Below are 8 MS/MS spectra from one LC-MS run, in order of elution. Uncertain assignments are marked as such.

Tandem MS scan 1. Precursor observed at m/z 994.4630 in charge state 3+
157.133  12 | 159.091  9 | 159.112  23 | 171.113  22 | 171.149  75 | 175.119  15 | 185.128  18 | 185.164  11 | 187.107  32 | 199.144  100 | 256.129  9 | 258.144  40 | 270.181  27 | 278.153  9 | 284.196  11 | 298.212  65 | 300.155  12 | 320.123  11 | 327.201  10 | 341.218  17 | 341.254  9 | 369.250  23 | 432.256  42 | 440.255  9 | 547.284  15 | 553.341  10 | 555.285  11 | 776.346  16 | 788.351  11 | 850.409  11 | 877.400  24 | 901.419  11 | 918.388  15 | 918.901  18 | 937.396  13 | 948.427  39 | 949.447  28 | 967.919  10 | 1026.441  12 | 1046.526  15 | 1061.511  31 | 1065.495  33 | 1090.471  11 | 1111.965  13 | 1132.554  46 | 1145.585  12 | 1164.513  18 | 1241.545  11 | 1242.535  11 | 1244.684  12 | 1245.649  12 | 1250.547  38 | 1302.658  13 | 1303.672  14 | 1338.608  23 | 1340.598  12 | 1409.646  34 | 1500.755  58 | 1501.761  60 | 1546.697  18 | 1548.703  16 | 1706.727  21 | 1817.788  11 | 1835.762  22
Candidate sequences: {"VVVAIGDFMNVEC(cam)HAC(cam)IGGTSVRDDMK isolated at M+1": 0.99}
Molecular formula: C124H202N36O41S4; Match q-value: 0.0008; Organism: Madurella mycetomatis; Stretches of unproven order: I5-F8, M9-N10, C16-I17, G18-T20, S21-D25, M26-K27
Peak identities:
157.133  12 [?] | 159.091  9 [?] | 159.112  23 [?] | 171.113  22 [?] | 171.149  75 [a2] | 175.119  15 [?] | 185.128  18 [?] | 185.164  11 [?] | 187.107  32 [?] | 199.144  100 [b2] | 256.129  9 [?] | 258.144  40 [?] | 270.181  27 [int. VVA] | 278.153  9 [y2] | 284.196  11 [int. VAI] | 298.212  65 [b3] | 300.155  12 [?] | 320.123  11 [int. GDF] | 327.201  10 [?] | 341.218  17 [int. VAIG] | 341.254  9 [a4] | 369.250  23 [b4] | 432.256  42 [?] | 440.255  9 [?] | 547.284  15 [?] | 553.341  10 [?] | 555.285  11 [?] | 776.346  16 [?] | 788.351  11 [?] | 850.409  11 [y7] | 877.400  24 [?] | 901.419  11 [?] | 918.388  15 [y16++] | 918.901  18 [?] | 937.396  13 [?] | 948.427  39 [?] | 949.447  28 [b17-H2O++] | 967.919  10 [y17++] | 1026.441  12 [?] | 1046.526  15 [b10] | 1061.511  31 [?] | 1065.495  33 [y10] | 1090.471  11 [y19++] | 1111.965  13 [?] | 1132.554  46 [?] | 1145.585  12 [b11] | 1164.513  18 [?] | 1241.545  11 [?] | 1242.535  11 [?] | 1244.684  12 [?] | 1245.649  12 [?] | 1250.547  38 [?] | 1302.658  13 [?] | 1303.672  14 [?] | 1338.608  23 [y12] | 1340.598  12 [?] | 1409.646  34 [y13] | 1500.755  58 [?] | 1501.761  60 [?] | 1546.697  18 [y14] | 1548.703  16 [?] | 1706.727  21 [y15] | 1817.788  11 [y16-H2O] | 1835.762  22 [y16]

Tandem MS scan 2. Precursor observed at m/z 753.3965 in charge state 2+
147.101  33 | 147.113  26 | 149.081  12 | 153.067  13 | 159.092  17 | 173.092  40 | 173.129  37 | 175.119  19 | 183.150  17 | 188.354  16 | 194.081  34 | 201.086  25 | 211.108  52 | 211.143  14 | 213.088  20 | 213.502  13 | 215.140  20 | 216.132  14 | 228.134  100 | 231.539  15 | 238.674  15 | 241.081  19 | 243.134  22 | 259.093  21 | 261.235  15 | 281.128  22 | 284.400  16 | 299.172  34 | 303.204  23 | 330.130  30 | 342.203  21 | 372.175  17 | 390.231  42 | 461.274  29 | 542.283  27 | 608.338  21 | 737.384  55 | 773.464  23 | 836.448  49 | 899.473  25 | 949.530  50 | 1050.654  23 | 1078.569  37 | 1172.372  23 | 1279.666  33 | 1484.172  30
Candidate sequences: {"VQAEELVEFASGVK": 0.99}
Molecular formula: C67H108N16O23; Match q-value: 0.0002; Organism: Madurella mycetomatis; Specificity: one end was not made by the enzyme; Stretches of unproven order: V1-Q2, G12-V13
Peak identities:
147.101  33 [?] | 147.113  26 [y1] | 149.081  12 [?] | 153.067  13 [?] | 159.092  17 [?] | 173.092  40 [int. AE-CO] | 173.129  37 [?] | 175.119  19 [?] | 183.150  17 [?] | 188.354  16 [?] | 194.081  34 [?] | 201.086  25 [int. AE] | 211.108  52 [b2-NH3] | 211.143  14 [?] | 213.088  20 [?] | 213.502  13 [?] | 215.140  20 [int. EL-CO] | 216.132  14 [?] | 228.134  100 [b2] | 231.539  15 [?] | 238.674  15 [?] | 241.081  19 [int. EE-H2O] | 243.134  22 [int. EL] | 259.093  21 [int. EE] | 261.235  15 [?] | 281.128  22 [?] | 284.400  16 [?] | 299.172  34 [b3] | 303.204  23 [y3] | 330.130  30 [int. AEE] | 342.203  21 [int. ELV] | 372.175  17 [int. EEL] | 390.231  42 [y4] | 461.274  29 [y5] | 542.283  27 [?] | 608.338  21 [y6] | 737.384  55 [y7] | 773.464  23 [?] | 836.448  49 [y8] | 899.473  25 [?] | 949.530  50 [y9] | 1050.654  23 [?] | 1078.569  37 [y10] | 1172.372  23 [?] | 1279.666  33 [?] | 1484.172  30 [?]

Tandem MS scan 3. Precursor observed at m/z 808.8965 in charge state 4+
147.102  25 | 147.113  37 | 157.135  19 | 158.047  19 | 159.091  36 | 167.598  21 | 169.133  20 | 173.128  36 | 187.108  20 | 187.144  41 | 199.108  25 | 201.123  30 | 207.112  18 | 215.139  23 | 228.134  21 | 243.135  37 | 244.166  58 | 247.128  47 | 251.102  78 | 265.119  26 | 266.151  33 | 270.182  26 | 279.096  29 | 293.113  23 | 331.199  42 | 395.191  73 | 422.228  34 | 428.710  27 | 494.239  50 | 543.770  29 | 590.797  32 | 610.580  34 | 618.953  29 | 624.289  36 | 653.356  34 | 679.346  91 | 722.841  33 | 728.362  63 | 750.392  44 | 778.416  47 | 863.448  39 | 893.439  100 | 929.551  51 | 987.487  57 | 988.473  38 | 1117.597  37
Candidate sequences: {"INHAHSVNNPYSQFQDVYTLEQIMASPK isolated at M+1": 0.90}
Molecular formula: C143H215N39O45S; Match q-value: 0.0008; Organism: Madurella mycetomatis; Stretches of unproven order: I1-N2, H3-N9, P10-Y11, S12-Y18, T19-A25
Peak identities:
147.102  25 [?] | 147.113  37 [y1] | 157.135  19 [?] | 158.047  19 [?] | 159.091  36 [?] | 167.598  21 [?] | 169.133  20 [?] | 173.128  36 [?] | 187.108  20 [?] | 187.144  41 [?] | 199.108  25 [?] | 201.123  30 [?] | 207.112  18 [?] | 215.139  23 [?] | 228.134  21 [b2] | 243.135  37 [?] | 244.166  58 [y2] | 247.128  47 [?] | 251.102  78 [?] | 265.119  26 [?] | 266.151  33 [?] | 270.182  26 [?] | 279.096  29 [?] | 293.113  23 [?] | 331.199  42 [y3] | 395.191  73 [?] | 422.228  34 [?] | 428.710  27 [b8-NH3++] | 494.239  50 [b9++] | 543.770  29 [?] | 590.797  32 [?] | 610.580  34 [?] | 618.953  29 [?] | 624.289  36 [b11++] | 653.356  34 [?] | 679.346  91 [?] | 722.841  33 [b13-H2O++] | 728.362  63 [?] | 750.392  44 [?] | 778.416  47 [?] | 863.448  39 [?] | 893.439  100 [?] | 929.551  51 [?] | 987.487  57 [b9] | 988.473  38 [?] | 1117.597  37 [y10]

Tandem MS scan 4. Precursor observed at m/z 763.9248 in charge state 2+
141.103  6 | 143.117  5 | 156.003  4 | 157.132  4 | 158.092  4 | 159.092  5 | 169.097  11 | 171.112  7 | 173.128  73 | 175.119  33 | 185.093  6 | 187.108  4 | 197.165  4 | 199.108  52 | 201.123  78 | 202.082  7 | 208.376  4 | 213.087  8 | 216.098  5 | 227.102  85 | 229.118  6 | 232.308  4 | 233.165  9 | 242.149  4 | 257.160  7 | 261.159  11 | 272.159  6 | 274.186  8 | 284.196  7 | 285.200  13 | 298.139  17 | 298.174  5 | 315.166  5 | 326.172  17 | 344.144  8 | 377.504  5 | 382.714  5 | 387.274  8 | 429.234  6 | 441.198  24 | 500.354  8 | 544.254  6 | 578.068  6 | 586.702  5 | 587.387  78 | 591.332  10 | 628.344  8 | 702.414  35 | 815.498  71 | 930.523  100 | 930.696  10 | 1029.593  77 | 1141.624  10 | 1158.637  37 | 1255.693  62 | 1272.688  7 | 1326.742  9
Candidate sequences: {"SLAPEVDLDSLIVR": 0.99}
Molecular formula: C67H115N17O23; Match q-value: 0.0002; Organism: Madurella mycetomatis; Specificity: one end was not made by the enzyme; Stretches of unproven order: S1-L2
Peak identities:
141.103  6 [int. AP-CO] | 143.117  5 [?] | 156.003  4 [?] | 157.132  4 [?] | 158.092  4 [y1-NH3] | 159.092  5 [?] | 169.097  11 [int. AP] | 171.112  7 [?] | 173.128  73 [a2] | 175.119  33 [y1] | 185.093  6 [?] | 187.108  4 [?] | 197.165  4 [?] | 199.108  52 [int. PE-CO] | 201.123  78 [b2] | 202.082  7 [?] | 208.376  4 [?] | 213.087  8 [?] | 216.098  5 [?] | 227.102  85 [int. PE] | 229.118  6 [int. EV] | 232.308  4 [?] | 233.165  9 [?] | 242.149  4 [?] | 257.160  7 [y2-NH3] | 261.159  11 [?] | 272.159  6 [b3] | 274.186  8 [y2] | 284.196  7 [?] | 285.200  13 [?] | 298.139  17 [int. APE] | 298.174  5 [?] | 315.166  5 [?] | 326.172  17 [int. PEV] | 344.144  8 [int. EVD] | 377.504  5 [?] | 382.714  5 [?] | 387.274  8 [y3] | 429.234  6 [int. LDSL] | 441.198  24 [int. PEVD] | 500.354  8 [y4] | 544.254  6 [?] | 578.068  6 [?] | 586.702  5 [?] | 587.387  78 [y5] | 591.332  10 [?] | 628.344  8 [y11++] | 702.414  35 [y6] | 815.498  71 [y7] | 930.523  100 [y8] | 930.696  10 [?] | 1029.593  77 [y9] | 1141.624  10 [?] | 1158.637  37 [y10] | 1255.693  62 [y11] | 1272.688  7 [?] | 1326.742  9 [?]

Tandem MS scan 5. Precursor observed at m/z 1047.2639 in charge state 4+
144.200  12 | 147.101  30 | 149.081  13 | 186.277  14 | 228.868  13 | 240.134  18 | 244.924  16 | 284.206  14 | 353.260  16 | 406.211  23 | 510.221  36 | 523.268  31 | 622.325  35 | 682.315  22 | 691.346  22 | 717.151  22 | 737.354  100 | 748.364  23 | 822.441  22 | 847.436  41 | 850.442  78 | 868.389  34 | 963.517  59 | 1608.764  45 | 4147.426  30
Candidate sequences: {"HSNALVDILPPEADSSIAMLGADEKPDVTYADVGGLDMQK isolated at M+3": 0.90}
Molecular formula: C180H288N46O64S2; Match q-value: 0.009; Organism: Madurella mycetomatis; Stretches of unproven order: H1-L5, P10-K25, P26-D32, G35-D37, M38-K40
Peak identities:
144.200  12 [?] | 147.101  30 [?] | 149.081  13 [?] | 186.277  14 [?] | 228.868  13 [?] | 240.134  18 [?] | 244.924  16 [?] | 284.206  14 [?] | 353.260  16 [?] | 406.211  23 [y3] | 510.221  36 [int. PPEAD] | 523.268  31 [b5] | 622.325  35 [b6] | 682.315  22 [?] | 691.346  22 [y6] | 717.151  22 [?] | 737.354  100 [b7] | 748.364  23 [y7] | 822.441  22 [a8] | 847.436  41 [y8] | 850.442  78 [b8] | 868.389  34 [?] | 963.517  59 [b9] | 1608.764  45 [y15] | 4147.426  30 [?]

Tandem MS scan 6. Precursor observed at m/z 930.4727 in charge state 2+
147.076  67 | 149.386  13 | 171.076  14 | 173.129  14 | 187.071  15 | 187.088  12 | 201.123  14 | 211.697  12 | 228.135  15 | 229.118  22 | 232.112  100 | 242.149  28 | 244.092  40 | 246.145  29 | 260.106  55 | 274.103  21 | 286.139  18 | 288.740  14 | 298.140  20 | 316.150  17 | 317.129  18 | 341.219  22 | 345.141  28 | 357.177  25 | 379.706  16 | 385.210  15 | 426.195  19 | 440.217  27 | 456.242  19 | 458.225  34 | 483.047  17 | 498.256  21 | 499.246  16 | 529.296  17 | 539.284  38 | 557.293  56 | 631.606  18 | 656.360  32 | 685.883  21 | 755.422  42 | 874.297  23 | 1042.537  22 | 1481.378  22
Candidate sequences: {"VTDGALVVVDTVEGVC(cam)VQ": 0.90}
Molecular formula: C79H134N20O29S; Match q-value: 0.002; Organism: Madurella mycetomatis; Specificity: one end was not made by the enzyme; Stretches of unproven order: V1-T2, G4-L6, V9-C16
Peak identities:
147.076  67 [y1] | 149.386  13 [?] | 171.076  14 [?] | 173.129  14 [a2] | 187.071  15 [?] | 187.088  12 [?] | 201.123  14 [b2] | 211.697  12 [?] | 228.135  15 [y2-H2O] | 229.118  22 [y2-NH3] | 232.112  100 [?] | 242.149  28 [int. GAL] | 244.092  40 [int. DGA] | 246.145  29 [y2] | 260.106  55 [?] | 274.103  21 [int. TDG] | 286.139  18 [int. VEG] | 288.740  14 [?] | 298.140  20 [b3-H2O] | 316.150  17 [b3] | 317.129  18 [int. GVC(cam)] | 341.219  22 [int. GALV] | 345.141  28 [int. TDGA] | 357.177  25 [int. DGAL] | 379.706  16 [?] | 385.210  15 [int. VEGV] | 426.195  19 [b5-H2O] | 440.217  27 [?] | 456.242  19 [?] | 458.225  34 [?] | 483.047  17 [?] | 498.256  21 [?] | 499.246  16 [?] | 529.296  17 [a6] | 539.284  38 [b6-H2O] | 557.293  56 [b6] | 631.606  18 [?] | 656.360  32 [b7] | 685.883  21 [?] | 755.422  42 [b8] | 874.297  23 [?] | 1042.537  22 [?] | 1481.378  22 [?]

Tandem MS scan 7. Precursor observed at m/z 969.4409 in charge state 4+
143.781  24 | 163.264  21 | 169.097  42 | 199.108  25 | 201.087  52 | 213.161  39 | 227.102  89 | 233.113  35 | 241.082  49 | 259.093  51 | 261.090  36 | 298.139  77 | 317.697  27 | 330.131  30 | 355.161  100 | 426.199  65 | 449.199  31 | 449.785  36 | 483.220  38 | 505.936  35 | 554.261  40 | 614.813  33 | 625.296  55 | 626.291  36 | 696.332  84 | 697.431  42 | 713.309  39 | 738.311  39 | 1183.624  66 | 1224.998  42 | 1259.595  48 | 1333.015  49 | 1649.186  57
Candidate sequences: {"LVSLGLNLDEEPEAAEEAPAADAGAAAAETGDNAM(ox)EEVD isolated at M+3": 0.55, "something unlisted": 0.45}
Peak identities:
143.781  24 [?] | 163.264  21 [?] | 169.097  42 [?] | 199.108  25 [?] | 201.087  52 [?] | 213.161  39 [b2] | 227.102  89 [?] | 233.113  35 [y2] | 241.082  49 [?] | 259.093  51 [?] | 261.090  36 [?] | 298.139  77 [?] | 317.697  27 [?] | 330.131  30 [?] | 355.161  100 [?] | 426.199  65 [?] | 449.199  31 [?] | 449.785  36 [?] | 483.220  38 [?] | 505.936  35 [?] | 554.261  40 [?] | 614.813  33 [?] | 625.296  55 [?] | 626.291  36 [?] | 696.332  84 [?] | 697.431  42 [b7] | 713.309  39 [?] | 738.311  39 [?] | 1183.624  66 [b11] | 1224.998  42 [?] | 1259.595  48 [?] | 1333.015  49 [?] | 1649.186  57 [?]

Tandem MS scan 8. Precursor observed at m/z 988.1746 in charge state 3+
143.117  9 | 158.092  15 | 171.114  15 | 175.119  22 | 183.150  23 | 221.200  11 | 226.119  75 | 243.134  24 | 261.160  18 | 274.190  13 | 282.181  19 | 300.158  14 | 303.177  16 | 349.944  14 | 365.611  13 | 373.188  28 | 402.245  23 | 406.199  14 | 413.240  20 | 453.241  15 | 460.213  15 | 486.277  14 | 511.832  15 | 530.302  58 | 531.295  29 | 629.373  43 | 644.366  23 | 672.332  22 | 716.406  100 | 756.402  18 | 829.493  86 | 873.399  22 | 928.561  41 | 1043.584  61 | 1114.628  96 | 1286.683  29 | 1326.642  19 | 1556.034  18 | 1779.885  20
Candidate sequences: {"GMPIASEM(ox)LDTISPQFLADVLSVGAVGAR isolated at M+1": 0.50, "GM(ox)PIASEMLDTISPQFLADVLSVGAVGAR isolated at M+1": 0.40}
Localization is not certain.
Organism: Madurella mycetomatis
Peak identities (first sequence):
143.117  9 [int. AV-CO] | 158.092  15 [y1-NH3] | 171.114  15 [int. AV] | 175.119  22 [y1] | 183.150  23 [?] | 221.200  11 [?] | 226.119  75 [int. PQ] | 243.134  24 [?] | 261.160  18 [int. FL] | 274.190  13 [?] | 282.181  19 [int. PIA] | 300.158  14 [?] | 303.177  16 [y3] | 349.944  14 [?] | 365.611  13 [?] | 373.188  28 [int. PQF] | 402.245  23 [y4] | 406.199  14 [?] | 413.240  20 [?] | 453.241  15 [?] | 460.213  15 [?] | 486.277  14 [?] | 511.832  15 [?] | 530.302  58 [y6] | 531.295  29 [?] | 629.373  43 [y7] | 644.366  23 [?] | 672.332  22 [int. PQFLAD] | 716.406  100 [y8] | 756.402  18 [?] | 829.493  86 [y9] | 873.399  22 [?] | 928.561  41 [y10] | 1043.584  61 [y11] | 1114.628  96 [y12] | 1286.683  29 [?] | 1326.642  19 [?] | 1556.034  18 [?] | 1779.885  20 [?]

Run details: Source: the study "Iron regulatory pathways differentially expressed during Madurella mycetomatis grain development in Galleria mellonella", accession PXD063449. The sample was sourced from Madurella mycetomatis. Madurella mycetomatis grain formation was studied in a Galleria mellonella larval infection model by transcriptomics. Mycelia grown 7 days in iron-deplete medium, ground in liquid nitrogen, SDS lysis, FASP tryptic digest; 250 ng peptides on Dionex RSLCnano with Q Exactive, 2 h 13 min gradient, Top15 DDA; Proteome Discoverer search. Experimental condition: strain: MM55; material: mycelia; treatment: iron limitation; time: 7 days; medium: iron-deplete yeast nitrogen base with glucose and glutamine, pH 6.5; extract: SDS lysate, FASP tryptic digest. The sample was digested using trypsin. Instrument used: Q Exactive. Fragmentation used: HCD.